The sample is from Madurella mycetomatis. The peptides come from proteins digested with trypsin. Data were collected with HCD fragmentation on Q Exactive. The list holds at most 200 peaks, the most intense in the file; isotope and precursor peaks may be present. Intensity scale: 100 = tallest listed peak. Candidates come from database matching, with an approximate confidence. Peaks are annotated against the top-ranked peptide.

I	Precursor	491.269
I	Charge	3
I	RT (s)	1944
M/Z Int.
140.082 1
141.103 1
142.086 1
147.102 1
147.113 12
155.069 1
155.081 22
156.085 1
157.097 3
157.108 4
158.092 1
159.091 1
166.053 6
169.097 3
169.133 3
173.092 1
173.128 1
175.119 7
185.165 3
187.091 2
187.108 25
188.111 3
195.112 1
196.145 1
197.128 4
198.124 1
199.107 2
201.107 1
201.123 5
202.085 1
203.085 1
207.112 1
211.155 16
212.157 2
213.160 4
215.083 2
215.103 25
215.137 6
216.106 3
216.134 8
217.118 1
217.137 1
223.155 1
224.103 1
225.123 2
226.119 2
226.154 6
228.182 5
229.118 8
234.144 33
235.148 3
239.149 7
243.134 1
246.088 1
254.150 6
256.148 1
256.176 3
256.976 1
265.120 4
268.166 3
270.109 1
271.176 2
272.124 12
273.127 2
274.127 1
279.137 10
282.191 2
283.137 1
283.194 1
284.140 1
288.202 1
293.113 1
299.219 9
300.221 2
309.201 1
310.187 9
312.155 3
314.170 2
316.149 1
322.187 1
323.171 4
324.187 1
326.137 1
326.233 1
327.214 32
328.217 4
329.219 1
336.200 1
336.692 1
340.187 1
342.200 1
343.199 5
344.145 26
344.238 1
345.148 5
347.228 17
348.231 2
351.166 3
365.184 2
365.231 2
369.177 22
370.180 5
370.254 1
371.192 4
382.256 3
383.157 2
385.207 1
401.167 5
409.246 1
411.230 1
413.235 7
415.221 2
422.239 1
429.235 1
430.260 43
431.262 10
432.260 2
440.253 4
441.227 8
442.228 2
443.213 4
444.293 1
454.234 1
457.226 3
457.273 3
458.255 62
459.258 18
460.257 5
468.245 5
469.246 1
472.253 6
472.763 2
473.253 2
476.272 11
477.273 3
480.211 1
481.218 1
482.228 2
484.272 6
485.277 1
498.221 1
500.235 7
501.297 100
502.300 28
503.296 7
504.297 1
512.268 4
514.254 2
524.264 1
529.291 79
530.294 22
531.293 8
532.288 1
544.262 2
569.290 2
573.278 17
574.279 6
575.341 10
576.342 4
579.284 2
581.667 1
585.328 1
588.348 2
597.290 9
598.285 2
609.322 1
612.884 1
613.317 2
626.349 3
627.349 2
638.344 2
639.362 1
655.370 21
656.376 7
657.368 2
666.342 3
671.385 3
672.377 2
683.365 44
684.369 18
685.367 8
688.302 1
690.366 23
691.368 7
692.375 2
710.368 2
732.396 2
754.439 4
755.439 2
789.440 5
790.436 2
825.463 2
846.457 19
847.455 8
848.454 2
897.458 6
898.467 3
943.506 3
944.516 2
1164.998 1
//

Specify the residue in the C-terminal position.
Residue: lysine (K).

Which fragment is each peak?
147.113 y(1) +K; 234.144 y(2) +S; 347.228 y(3) +I; 476.272 y(4) +E; 575.341 y(5) +V; 690.366 y(6) +D; 789.440 y(7) +V; 846.457 y(8) +G; 943.506 y(9) +P; 472.253 y(9) 2+; 256.176 b(2) +RV; 327.214 b(3) +A; 458.255 b(4) +M; 529.291 b(5) +A; 626.349 b(6) +P; 683.365 b(7) +G; 897.458 b(9) +VD; 216.134 y(2)-H2O; 217.118 y(2)-NH3; 329.219 y(3)-H2O; 415.221 y(8)-NH3 2+; 239.149 b(2)-NH3; 309.201 b(3)-H2O; 310.187 b(3)-NH3; 441.227 b(4)-NH3; 512.268 b(5)-NH3; 256.148 b(5)-H2O 2+; 609.322 b(6)-NH3; 666.342 b(7)-NH3; 228.182 a(2); 299.219 a(3); 430.260 a(4); 501.297 a(5); 655.370 a(7); 141.103 internal-AP-CO; 155.081 internal-PG; 157.097 internal-GV; 169.097 internal-AP; 173.128 internal-IS-CO; 187.108 internal-VD-CO; 201.123 internal-IS; 203.085 internal-AM; 215.103 internal-VD; 215.137 internal-EI-CO; 225.123 internal-EI-H2O; 226.119 internal-APG; 229.118 internal-VE; 243.134 internal-EI; 254.150 internal-PGV; 272.124 internal-GVD; 314.170 internal-VDV; 326.137 internal-DVE-H2O; 342.200 internal-VEI; 344.145 internal-DVE; 369.177 internal-PGVD; 371.192 internal-GVDV; 429.235 internal-VEIS; 443.213 internal-VDVE; 457.226 internal-DVEI; 468.245 internal-PGVDV; 597.290 internal-PGVDVE; 156.085 internal-PG M+1; 188.111 internal-VD-CO M+1; 216.106 internal-VD M+1; 217.137 y(2)-H2O M+1; 235.148 y(2) M+1; 273.127 internal-GVD M+1; 300.221 a(3) M+1; 328.217 b(3) M+1; 345.148 internal-DVE M+1; 348.231 y(3) M+1; 370.180 internal-PGVD M+1; 431.262 a(4) M+1; 442.228 b(4)-NH3 M+1; 459.258 b(4) M+1; 460.257 b(4) M+2; 469.246 internal-PGVDV M+1; 477.273 y(4) M+1; 502.300 a(5) M+1; 530.294 b(5) M+1; 531.293 b(5) M+2; 576.342 y(5) M+1; 627.349 b(6) M+1; 656.376 a(7) M+1; 684.369 b(7) M+1; 685.367 b(7) M+2; 691.368 y(6) M+1; 692.375 y(6) M+2; 790.436 y(7) M+1; 847.455 y(8) M+1; 848.454 y(8) M+2; 898.467 b(9) M+1; 944.516 y(9) M+1

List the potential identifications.
RVAMAPGVDVEISK
Confidence: 0.99
Other possibilities: none found

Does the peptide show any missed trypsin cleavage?
Cleavage was missed after R1, for a total of 1.